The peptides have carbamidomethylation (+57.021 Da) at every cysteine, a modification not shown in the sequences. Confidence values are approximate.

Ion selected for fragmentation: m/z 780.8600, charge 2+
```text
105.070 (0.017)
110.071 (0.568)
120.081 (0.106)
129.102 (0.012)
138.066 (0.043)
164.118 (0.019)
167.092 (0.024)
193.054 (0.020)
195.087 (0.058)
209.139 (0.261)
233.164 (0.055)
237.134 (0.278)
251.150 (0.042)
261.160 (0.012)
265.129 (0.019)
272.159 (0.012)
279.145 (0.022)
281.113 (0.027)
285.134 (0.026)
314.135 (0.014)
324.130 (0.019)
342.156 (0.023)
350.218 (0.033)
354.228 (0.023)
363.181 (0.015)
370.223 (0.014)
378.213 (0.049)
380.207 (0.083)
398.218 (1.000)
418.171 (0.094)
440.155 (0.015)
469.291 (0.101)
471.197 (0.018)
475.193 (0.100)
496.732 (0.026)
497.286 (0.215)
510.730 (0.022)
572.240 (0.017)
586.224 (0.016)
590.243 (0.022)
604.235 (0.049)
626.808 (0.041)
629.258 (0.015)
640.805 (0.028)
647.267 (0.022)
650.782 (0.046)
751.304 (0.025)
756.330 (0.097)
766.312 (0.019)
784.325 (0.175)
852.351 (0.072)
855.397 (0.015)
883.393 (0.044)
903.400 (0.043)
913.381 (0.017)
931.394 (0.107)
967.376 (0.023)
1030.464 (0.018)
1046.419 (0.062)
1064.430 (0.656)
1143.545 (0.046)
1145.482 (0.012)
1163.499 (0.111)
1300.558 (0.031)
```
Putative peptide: FLHVPDTFEGHFD - confident
Formula: C74H97N17O21
Calculated monoisotopic mass: 1559.7045 Da
Mass error: +0.6 ppm
Bond coverage: 10 of 12
Protein: Inter-alpha-trypsin inhibitor heavy chain H2 (ITIH2, P19823)
Residues: 223-235
Taxon: Homo sapiens
Peak labels:
281.11,y2
418.17,y3
475.19,y4
604.24,y5
751.30,y6
852.35,y7
967.38,y8
1064.43,y9
1163.50,y10
1300.56,y11
650.78,y11++
261.16,b2
398.22,b3
497.29,b4
1143.55,b10
640.81,b11++
586.22,y5-H2O
1046.42,y9-H2O
1145.48,y10-H2O
380.21,b3-H2O
233.16,a2
370.22,a3
469.29,a4
167.09,internal GH-CO
195.09,internal GH
209.14,internal HV-CO
237.13,internal HV
251.15,internal LH
285.13,internal HF
314.14,internal PDT
324.13,internal EGH
342.16,internal GHF
350.22,internal LHV
471.20,internal FEGH
590.24,internal PDTFE
647.27,internal PDTFEG
110.07,H immonium
120.08,F immonium

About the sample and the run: In terms of species, the sample is from Homo sapiens. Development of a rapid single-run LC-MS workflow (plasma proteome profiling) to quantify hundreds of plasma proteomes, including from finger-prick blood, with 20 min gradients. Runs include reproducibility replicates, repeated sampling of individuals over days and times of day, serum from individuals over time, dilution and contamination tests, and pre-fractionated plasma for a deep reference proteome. Fragmentation = HCD.